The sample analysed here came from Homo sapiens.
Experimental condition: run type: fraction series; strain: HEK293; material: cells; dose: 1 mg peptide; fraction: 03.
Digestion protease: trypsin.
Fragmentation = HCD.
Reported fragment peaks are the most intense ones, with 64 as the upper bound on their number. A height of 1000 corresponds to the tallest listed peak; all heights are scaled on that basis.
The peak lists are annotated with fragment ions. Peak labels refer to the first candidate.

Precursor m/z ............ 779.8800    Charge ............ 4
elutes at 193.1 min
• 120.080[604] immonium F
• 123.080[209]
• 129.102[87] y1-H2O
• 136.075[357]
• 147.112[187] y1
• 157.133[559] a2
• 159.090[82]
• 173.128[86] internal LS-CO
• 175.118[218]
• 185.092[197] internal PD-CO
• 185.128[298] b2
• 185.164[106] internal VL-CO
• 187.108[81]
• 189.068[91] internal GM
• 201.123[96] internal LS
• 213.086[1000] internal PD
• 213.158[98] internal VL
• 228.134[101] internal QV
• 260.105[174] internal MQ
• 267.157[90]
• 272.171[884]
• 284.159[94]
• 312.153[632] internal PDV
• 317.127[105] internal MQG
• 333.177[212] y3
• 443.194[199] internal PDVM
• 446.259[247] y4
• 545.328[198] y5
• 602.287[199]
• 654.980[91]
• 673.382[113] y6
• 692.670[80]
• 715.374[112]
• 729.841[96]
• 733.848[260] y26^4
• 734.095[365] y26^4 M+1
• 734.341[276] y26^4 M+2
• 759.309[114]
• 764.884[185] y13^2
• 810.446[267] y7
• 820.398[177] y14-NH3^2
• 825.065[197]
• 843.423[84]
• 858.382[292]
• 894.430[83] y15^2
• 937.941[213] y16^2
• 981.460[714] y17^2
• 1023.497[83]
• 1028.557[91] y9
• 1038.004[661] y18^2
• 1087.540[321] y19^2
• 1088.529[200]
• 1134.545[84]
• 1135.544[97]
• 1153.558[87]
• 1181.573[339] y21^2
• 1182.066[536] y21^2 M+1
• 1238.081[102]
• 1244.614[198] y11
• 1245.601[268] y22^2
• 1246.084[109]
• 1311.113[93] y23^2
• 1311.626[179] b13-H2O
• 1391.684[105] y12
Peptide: ALPDVMQGMVLSSMQHFSEAFHQVLGEK, 99%
Mods: none
Molecular formula: C137H214N36O41S3
Calculated mass: 3115.4929 Da
Intensity explained: 73%
Bond coverage: 19 of 27
Taxon: Homo sapiens